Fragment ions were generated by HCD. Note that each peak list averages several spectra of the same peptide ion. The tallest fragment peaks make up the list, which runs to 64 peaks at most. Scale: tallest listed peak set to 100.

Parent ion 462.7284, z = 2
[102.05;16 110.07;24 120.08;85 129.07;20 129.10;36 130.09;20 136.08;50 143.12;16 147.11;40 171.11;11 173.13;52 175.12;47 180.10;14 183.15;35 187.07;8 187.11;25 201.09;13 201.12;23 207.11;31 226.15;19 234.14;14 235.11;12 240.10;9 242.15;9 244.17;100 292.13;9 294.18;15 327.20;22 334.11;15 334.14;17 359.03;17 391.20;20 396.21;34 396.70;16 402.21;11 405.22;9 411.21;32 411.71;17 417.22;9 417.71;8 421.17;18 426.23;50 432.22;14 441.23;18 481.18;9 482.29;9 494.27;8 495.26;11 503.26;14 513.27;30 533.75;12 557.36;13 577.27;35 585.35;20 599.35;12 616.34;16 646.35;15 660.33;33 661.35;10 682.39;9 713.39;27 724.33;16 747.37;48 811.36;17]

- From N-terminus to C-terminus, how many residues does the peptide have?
  8 residues.

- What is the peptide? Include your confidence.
    ISFGEM(+15.99)PK 0.99

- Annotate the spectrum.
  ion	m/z
y2	244.17
imm. F	120.08
a2	173.13
y7-CH4SO	747.37
y1	147.11
y1-H2O	129.10
y5	577.27
y6-CH4SO	660.33
y5-CH4SO	513.27
b2	201.12
y3-CH4SO	327.20
y3	391.20
y1-NH3	130.09
y2-H2O	226.15
SFGE internal	421.17
y7	811.36
FGE internal	334.14
imm. E	102.05
GEM(+15.99) internal	334.11
y6-CH4SO iso1	661.35
FGEM(+15.99) internal	481.18
b4	405.22
SFG internal	292.13

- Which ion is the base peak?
  The ion at m/z 244.17 is y2, corresponding to the last 2 residues (PK), charge 1+.